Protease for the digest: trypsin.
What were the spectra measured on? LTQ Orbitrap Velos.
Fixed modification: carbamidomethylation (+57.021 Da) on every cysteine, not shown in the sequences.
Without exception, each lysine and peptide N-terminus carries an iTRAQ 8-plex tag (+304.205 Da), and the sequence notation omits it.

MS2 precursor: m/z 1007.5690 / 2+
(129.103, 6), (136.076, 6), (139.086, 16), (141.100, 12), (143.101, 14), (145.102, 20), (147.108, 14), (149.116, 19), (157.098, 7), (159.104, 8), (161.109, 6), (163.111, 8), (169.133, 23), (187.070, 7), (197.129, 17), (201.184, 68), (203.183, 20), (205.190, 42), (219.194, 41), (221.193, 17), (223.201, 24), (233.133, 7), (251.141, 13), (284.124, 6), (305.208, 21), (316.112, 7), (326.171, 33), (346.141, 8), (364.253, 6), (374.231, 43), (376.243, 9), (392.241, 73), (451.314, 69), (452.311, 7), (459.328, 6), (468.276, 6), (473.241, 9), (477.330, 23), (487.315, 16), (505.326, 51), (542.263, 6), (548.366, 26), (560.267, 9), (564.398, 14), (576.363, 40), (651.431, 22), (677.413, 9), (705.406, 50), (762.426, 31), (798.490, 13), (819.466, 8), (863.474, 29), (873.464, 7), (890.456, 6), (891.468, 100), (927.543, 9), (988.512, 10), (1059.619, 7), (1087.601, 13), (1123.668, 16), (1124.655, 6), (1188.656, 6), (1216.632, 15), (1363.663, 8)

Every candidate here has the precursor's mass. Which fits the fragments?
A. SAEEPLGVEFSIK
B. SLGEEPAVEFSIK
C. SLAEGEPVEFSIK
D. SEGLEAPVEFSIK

The answer is C. How many b and y ions match? 9 for A, 10 for B, 15 for C and 11 for D.

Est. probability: 99%
Assigned peaks:
  169.13 int PV-CO
  187.07 int EG
  197.13 int PV
  284.12 int GEP
  316.11 int EGE
  326.17 int EPV
  364.25 a1
  392.24 b1
  451.31 y1
  477.33 a2
  487.32 b2-H2O
  505.33 b2
  548.37 a3
  560.27 int PVEFS
  564.40 y2
  576.36 b3
  651.43 y3
  677.41 a4
  705.41 b4
  762.43 b5
  798.49 y4
  863.47 a6
  873.46 b6-H2O
  891.47 b6
  927.54 y5
  988.51 b7
  1087.60 b8
  1123.67 y7
  1216.63 b9